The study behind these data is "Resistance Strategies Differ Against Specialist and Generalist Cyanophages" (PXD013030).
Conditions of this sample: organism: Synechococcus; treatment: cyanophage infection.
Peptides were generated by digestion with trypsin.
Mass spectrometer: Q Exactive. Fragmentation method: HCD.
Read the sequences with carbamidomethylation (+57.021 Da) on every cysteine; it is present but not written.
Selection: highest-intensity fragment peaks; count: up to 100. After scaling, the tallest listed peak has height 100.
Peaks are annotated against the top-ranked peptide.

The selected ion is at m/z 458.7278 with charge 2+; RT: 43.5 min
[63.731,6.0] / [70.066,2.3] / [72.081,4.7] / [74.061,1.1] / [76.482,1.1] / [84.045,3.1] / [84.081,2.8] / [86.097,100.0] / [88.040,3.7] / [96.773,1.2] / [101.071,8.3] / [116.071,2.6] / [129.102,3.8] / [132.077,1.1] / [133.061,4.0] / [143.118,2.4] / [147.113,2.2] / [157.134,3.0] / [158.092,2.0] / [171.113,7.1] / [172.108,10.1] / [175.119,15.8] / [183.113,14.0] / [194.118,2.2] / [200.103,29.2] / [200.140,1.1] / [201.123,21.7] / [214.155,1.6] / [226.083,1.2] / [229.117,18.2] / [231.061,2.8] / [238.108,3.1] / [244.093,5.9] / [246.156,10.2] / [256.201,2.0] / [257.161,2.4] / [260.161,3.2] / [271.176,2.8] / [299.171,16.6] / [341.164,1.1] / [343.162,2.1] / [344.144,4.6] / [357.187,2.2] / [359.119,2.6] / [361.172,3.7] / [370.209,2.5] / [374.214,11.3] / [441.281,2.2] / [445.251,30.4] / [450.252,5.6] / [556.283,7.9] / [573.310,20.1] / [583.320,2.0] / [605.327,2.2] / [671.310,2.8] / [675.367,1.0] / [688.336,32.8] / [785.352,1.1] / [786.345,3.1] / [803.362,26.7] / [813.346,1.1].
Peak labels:
* 175.119 = y1
* 246.156 = y2
* 374.214 = y3
* 445.251 = y4
* 573.310 = y5
* 688.336 = y6
* 803.362 = y7
* 229.117 = b2
* 344.144 = b3
* 158.092 = y1-NH3
* 357.187 = y3-NH3
* 556.283 = y5-NH3
* 785.352 = y7-H2O
* 201.123 = a2
* 172.108 = internal QA-CO
* 200.103 = internal QA
* 231.061 = internal DD
* 244.093 = internal DQ
* 359.119 = internal DDQ
* 84.045 = Q-NH3 immonium
* 86.097 = L/I immonium
* 88.040 = D immonium
* 101.071 = Q immonium
Call: LDDQAQAR
ID confidence: very strong
Mods: none
Formula: C36H61N13O15
Theoretical neutral mass: 915.4410 Da
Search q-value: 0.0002
Measured neutral mass: 915.441 Da
Residues whose order the peaks leave open: none